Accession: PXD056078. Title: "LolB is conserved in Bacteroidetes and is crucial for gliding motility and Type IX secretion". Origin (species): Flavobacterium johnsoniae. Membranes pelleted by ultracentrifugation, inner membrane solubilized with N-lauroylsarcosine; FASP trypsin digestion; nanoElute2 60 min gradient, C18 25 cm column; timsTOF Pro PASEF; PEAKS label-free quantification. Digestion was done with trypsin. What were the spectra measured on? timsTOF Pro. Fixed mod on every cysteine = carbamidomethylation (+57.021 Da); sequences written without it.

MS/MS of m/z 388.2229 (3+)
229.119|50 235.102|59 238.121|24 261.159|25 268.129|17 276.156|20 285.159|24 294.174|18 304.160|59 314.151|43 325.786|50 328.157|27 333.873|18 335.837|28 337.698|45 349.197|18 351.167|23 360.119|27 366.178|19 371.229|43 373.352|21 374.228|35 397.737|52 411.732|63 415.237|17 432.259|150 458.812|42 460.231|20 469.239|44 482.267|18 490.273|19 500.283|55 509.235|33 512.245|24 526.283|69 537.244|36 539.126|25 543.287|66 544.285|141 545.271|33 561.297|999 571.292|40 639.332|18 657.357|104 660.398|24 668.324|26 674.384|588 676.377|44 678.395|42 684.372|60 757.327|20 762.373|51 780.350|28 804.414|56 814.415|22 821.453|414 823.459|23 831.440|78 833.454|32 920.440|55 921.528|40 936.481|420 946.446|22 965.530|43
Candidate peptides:
1. LIDFIEKER, 99%
Formula: C53H87N13O16
Monoisotopic mass: 1161.6394 Da
Precursor mass error: +6.4 ppm
Share of listed intensity explained: 63%
Bond coverage: 6 of 8
Protein: Lipopolysaccharide export system permease protein (SAMN05444388_10323, A0A1M5KD51)
Residues: 255-263
Neutral mass: 1161.647 Da
Assignments: 229.119 = int. ID, 261.159 = int. FI, 304.160 = y2, 337.698 = y5^2, 371.229 = int. IEK, 415.237 = y3-NH3, 432.259 = y3, 460.231 = y7-NH3^2, 543.287 = y4-H2O, 561.297 = y4, 657.357 = y5-NH3, 674.384 = y5, 804.414 = y6-NH3, 821.453 = y6, 936.481 = y7